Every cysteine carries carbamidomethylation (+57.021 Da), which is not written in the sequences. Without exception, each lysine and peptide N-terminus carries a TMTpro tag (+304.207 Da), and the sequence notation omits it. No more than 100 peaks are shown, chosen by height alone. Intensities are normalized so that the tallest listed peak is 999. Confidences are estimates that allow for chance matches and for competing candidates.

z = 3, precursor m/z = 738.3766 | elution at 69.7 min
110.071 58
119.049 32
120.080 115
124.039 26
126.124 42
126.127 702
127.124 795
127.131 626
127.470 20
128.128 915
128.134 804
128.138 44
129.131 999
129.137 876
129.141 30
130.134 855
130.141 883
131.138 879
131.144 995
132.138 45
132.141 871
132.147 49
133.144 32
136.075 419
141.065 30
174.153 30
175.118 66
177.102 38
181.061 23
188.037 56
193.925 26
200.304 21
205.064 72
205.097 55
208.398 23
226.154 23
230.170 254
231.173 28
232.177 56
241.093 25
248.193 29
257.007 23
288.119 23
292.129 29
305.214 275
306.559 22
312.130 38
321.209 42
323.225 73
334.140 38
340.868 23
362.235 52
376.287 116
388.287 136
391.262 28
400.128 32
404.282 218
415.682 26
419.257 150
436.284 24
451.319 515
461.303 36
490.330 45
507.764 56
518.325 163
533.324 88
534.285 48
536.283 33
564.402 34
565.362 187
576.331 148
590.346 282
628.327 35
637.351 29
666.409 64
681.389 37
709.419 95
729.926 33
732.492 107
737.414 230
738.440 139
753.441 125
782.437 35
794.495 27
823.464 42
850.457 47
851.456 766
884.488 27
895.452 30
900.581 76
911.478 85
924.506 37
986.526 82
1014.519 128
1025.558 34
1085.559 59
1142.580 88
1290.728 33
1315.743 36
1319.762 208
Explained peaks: 451.319 -> y1 | 565.362 -> y2 | 666.409 -> y3 | 753.441 -> y4 | 924.506 -> y6 | 404.282 -> b1 | 533.324 -> b2 | 590.346 -> b3 | 851.456 -> b5 | 1014.519 -> b6 | 1085.559 -> b7 | 1142.580 -> b8 | 850.457 -> y5-NH3 | 376.287 -> a1 | 823.464 -> a5 | 986.526 -> a6 | 177.102 -> internal GF-CO | 205.064 -> internal GM[Oxidation] | 205.097 -> internal GF | 292.129 -> internal YAG | 334.140 -> internal EGF | 120.080 -> immonium F | 136.075 -> immonium Y | 305.214 -> cleaved tag | 126.124 -> reporter ion | 126.127 -> reporter ion | 127.124 -> reporter ion | 127.131 -> reporter ion | 128.128 -> reporter ion | 128.134 -> reporter ion | 128.138 -> reporter ion | 129.131 -> reporter ion | 129.137 -> reporter ion | 129.141 -> reporter ion | 130.134 -> reporter ion | 130.141 -> reporter ion | 131.138 -> reporter ion | 131.144 -> reporter ion | 132.138 -> reporter ion | 132.141 -> reporter ion | 132.147 -> reporter ion | 133.144 -> reporter ion
Candidate peptides:
#1 VEGFNYAGM[Oxidation]GNSTNK [99%]
Modified residues: oxidation on M9
Chemical formula: C83[13C]14H151N21[15N]4O31S
Precursor error: +0.0 ppm
Protein: ATP-dependent RNA helicase A (Dhx9, O70133)
Precursor neutral mass: 2212.108 Da
Order not shown by the fragments: F4-N5, G10-N11
Further peaks fit a co-eluting peptide: NVYTEIK/2 at m/z 737.94, with 518.325 -> b2 | 564.402 -> y2 | 681.389 -> b3 | 782.437 -> b4 | 794.495 -> y4 | 911.478 -> b5

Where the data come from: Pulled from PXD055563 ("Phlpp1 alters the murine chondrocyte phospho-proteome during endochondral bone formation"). Organism(s): Mus musculus. The sample: material: chondrocytes; extract: total protein (unenriched); fraction: 06. The protein sample was treated with trypsin for digestion. Instrument = Orbitrap Fusion Lumos.